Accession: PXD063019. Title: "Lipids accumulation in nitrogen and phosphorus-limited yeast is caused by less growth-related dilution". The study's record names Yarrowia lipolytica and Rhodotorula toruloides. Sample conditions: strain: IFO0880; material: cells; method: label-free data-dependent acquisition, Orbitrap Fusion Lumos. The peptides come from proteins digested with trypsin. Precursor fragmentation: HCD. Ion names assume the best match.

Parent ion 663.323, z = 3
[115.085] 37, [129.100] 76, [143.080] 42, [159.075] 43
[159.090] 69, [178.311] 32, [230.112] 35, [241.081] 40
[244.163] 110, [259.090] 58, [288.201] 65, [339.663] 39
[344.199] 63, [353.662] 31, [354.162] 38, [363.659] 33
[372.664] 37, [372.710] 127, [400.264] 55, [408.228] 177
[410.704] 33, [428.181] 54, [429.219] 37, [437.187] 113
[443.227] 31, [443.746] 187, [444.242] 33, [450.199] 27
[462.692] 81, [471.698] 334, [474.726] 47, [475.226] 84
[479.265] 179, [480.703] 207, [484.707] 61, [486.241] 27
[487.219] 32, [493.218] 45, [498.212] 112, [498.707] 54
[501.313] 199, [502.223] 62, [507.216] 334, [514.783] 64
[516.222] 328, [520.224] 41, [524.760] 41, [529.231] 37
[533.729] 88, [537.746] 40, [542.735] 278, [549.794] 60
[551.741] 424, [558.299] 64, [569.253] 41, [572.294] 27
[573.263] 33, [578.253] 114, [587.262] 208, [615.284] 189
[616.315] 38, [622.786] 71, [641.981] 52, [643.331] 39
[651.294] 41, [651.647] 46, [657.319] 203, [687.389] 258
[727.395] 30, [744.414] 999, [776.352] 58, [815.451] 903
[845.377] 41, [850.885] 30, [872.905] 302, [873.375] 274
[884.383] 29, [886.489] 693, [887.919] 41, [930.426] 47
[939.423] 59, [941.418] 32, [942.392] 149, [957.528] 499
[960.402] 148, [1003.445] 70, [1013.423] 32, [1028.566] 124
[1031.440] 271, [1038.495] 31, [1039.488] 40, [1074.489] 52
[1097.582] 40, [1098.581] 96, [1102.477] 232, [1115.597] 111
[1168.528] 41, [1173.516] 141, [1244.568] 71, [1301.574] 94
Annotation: 244.163 y2 +PK; 400.264 y3 +R; 501.313 y4 +T; 687.389 y5 +W; 344.199 y5^2; 744.414 y6 +G; 372.710 y6^2; 815.451 y7 +A; 408.228 y7^2; 886.489 y8 +A; 443.746 y8^2; 957.528 y9 +A; 479.265 y9^2; 1028.566 y10 +A; 514.783 y10^2; 1115.597 y11 +S; 558.299 y11^2; 887.919 y18^2; 429.219 b5; 486.241 b6 +G; 615.284 b7 +E; 372.664 b8^2 +E; 873.375 b9 +E; 437.187 b9^2; 960.402 b10 +S; 480.703 b10^2; 1031.440 b11 +A; 516.222 b11^2; 1102.477 b12 +A; 551.741 b12^2; 1173.516 b13 +A; 587.262 b13^2; 1244.568 b14 +A; 622.786 b14^2; 1301.574 b15 +G; 651.294 b15^2; 872.905 b18^2 +WTR; 129.100 y1-H2O; 727.395 y6-NH3; 1097.582 y11-H2O; 1098.581 y11-NH3; 549.794 y11-NH3^2; 850.885 y17-NH3^2; 363.659 b8-H2O^2; 428.181 b9-H2O^2; 942.392 b10-H2O; 471.698 b10-H2O^2; 1013.423 b11-H2O; 507.216 b11-H2O^2; 542.735 b12-H2O^2; 578.253 b13-H2O^2; 845.377 a9; 1003.445 a11; 657.319 parent-H2O^3; 115.085 internal-AA-CO; 143.080 internal-AA; 159.075 internal-GT; 230.112 internal-SAA; 241.081 internal-EE-H2O; 259.090 internal-EE; 159.090 imm(W)
Best match: GRGTGGEEESAAAAGWTRPK (confident, 99%)
Modifications: none
Molecular formula: C82H130N28O30
Calculated monoisotopic mass: 1986.9508 Da
Cleavages seen: 15 of 19
Precursor neutral mass: 1986.947 Da